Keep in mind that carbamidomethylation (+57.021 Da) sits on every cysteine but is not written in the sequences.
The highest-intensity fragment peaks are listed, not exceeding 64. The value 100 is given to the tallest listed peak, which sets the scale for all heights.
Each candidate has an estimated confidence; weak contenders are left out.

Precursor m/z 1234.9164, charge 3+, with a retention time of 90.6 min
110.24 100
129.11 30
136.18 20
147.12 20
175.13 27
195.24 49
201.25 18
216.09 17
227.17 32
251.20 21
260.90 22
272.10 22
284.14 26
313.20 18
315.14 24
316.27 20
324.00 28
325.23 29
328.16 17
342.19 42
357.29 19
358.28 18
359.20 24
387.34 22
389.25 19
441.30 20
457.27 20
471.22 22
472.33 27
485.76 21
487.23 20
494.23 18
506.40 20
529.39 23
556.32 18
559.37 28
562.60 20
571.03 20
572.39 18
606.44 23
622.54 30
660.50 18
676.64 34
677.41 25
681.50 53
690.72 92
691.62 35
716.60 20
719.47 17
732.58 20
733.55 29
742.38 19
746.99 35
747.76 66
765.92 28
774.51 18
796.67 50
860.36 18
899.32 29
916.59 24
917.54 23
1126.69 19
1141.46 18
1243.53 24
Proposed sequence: HGFSQTQLGNATHLVWATGGGMVPEDEMEQYLAK (prob. 90%)
Modified residues: none | Chemical formula: C162H244N44O52S2 | Mass error: +0.8 ppm | Intensity explained: 36% | Cleavages seen: 11 of 33 | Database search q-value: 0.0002 | Order taken from the database: H1-G2, S4-L8, G9-A11, T12-H13, W16-D26, E27-E29, Y31-A33
Identified fragments:
147.12,y1
494.23,y4
622.54,y5
506.40,y8(2+)
195.24,b2
342.19,b3
899.32,b8
1141.46,b11
690.72,b13(2+)
746.99,b14(2+)
796.67,b15(2+)
129.11,y1-18
201.25,y2-17
733.55,y6-18
1126.69,y9 or b22(2+)
110.24,H immonium
136.18,Y immonium

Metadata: The biological source of the sample is Salmonella phage SPN3US. The sample: material: cells; medium: M9CA medium with glucose. The peptides come from proteins digested with trypsin. MS instrument: Orbitrap Fusion Lumos. The fragment scans are low resolution (about ±0.5 m/z).